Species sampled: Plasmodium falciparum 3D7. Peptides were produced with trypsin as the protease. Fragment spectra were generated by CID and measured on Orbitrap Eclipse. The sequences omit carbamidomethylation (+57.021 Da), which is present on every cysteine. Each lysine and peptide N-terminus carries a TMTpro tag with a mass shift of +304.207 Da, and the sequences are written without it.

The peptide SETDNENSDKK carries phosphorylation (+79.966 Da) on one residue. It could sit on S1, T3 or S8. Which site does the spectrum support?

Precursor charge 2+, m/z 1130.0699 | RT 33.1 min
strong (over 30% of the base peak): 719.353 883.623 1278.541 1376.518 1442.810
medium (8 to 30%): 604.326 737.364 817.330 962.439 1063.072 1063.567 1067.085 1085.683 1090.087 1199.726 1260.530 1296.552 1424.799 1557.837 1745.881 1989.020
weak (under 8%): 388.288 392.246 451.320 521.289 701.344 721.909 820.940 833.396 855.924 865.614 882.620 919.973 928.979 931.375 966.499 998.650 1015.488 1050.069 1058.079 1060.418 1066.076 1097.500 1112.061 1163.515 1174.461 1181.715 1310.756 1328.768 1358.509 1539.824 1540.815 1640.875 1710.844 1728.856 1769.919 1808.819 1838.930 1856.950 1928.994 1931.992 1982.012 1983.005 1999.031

Compatible with b1 at 392.246 and b2 at 521.289: T3. Not compatible: S1. b4 at 817.330, y7 at 1442.810 and y8 at 1557.837: consistent with T3, not with S8. The position is T3, as in SET[Phospho]DNENSDKK.

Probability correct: 99%
Fragment matches:
392.246,b1
451.320,y1
521.289,b2
604.326,b3-H3PO4
719.353,b4-H3PO4
721.909,y7++
817.330,b4
820.940,y9-H3PO4++
833.396,b5-H3PO4
855.924,b10-H3PO4++
865.614,y2-H2O
883.623,y2
931.375,b5
962.439,b6-H3PO4
998.650,y3
1060.418,b6
1085.683,y4
1163.515,b8-H3PO4
1174.461,b7
1181.715,y5-H2O
1199.726,y5
1278.541,b9-H3PO4
1310.756,y6-H2O
1328.768,y6
1358.509,b9-H2O
1376.518,b9
1424.799,y7-H2O
1442.810,y7
1539.824,y8-H2O
1540.815,y8-NH3
1557.837,y8
1640.875,y9-H3PO4
1710.844,b10-H3PO4
1769.919,y10-H3PO4
1808.819,b10